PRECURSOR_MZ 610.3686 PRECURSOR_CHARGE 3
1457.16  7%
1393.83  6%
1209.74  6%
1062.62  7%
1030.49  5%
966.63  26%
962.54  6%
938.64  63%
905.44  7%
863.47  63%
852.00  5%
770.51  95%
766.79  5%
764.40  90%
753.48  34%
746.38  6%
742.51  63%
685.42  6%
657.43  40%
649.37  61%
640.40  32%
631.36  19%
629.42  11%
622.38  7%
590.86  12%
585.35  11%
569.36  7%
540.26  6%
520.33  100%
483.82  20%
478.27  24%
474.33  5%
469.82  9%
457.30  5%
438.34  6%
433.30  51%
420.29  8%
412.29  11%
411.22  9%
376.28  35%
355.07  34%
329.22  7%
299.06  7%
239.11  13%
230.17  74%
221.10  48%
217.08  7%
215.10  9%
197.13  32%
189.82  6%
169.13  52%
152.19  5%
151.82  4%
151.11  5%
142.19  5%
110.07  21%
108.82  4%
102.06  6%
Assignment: [+229.1629]-RISALPVVDESGK[+229.1629] - confident, 99%
Formula: C75[13C]8H143N19[15N]2O24
Explained intensity: 77%
Protein match: 5'-AMP-activated protein kinase subunit gamma-2 (PRKAG2, Q9UGJ0)
Residues: 456-468
Precursor neutral mass: 1828.084 Da
Order not fixed by the main ion series: R1-A4
Matched peaks:
E immonium: 102.06
internal-PV-CO: 169.13
internal-PV: 197.13
internal-VD: 215.10
internal-ES: 217.08
cleaved tag: 230.17
b4++: 329.22
y1: 376.28
internal-PVVD: 411.22
y2: 433.30
b7++: 483.82
y3: 520.33
internal-PVVDE: 540.26
b3-NH3: 569.36
b9++: 590.86
y4-H2O: 631.36
b4-NH3: 640.40
y4: 649.37
b4: 657.43
a5: 742.51
b5-NH3: 753.48
y5: 764.40
b5: 770.51
y6: 863.47
a7: 938.64
y7: 962.54
b7: 966.63

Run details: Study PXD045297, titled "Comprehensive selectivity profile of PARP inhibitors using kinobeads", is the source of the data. Species: Homo sapiens. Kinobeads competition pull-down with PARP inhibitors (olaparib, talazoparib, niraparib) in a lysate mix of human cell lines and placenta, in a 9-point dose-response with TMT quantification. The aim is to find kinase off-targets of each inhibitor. Conditions of this sample: material: lysate mix of HEK293, K-562, HepG2 cells and placenta; method: kinobeads pull-down, TMT labelled. Protein digestion was performed with trypsin.